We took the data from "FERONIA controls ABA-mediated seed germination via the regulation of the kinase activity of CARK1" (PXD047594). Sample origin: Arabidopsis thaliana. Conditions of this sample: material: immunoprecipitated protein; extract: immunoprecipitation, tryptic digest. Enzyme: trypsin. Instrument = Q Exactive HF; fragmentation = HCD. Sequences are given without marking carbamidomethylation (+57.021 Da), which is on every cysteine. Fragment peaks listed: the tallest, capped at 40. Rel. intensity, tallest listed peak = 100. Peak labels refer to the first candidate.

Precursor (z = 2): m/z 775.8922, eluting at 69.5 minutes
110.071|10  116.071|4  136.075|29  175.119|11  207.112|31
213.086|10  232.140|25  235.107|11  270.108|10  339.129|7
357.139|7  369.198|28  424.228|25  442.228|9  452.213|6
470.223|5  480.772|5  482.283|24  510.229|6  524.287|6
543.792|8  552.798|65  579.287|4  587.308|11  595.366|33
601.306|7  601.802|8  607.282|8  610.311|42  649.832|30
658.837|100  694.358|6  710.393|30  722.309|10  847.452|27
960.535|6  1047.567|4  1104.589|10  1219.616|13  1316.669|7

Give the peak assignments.
175.119 -> y1, 232.140 -> y2, 369.198 -> y3, 482.283 -> y4, 595.366 -> y5, 710.393 -> y6, 847.452 -> y7, 424.228 -> y7(2+), 960.535 -> y8, 480.772 -> y8(2+), 1047.567 -> y9, 524.287 -> y9(2+), 1104.589 -> y10, 552.798 -> y10(2+), 543.792 -> y10-H2O(2+), 601.306 -> y11-NH3(2+), 110.071 -> H immonium, 601.802 -> y11-NH3(2+) iso1

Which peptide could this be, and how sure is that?
FANNGSLHDILHGR, firm, 99%

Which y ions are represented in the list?
y1, y2, y3, y4, y5, y6, y7, y8, y9 and y10.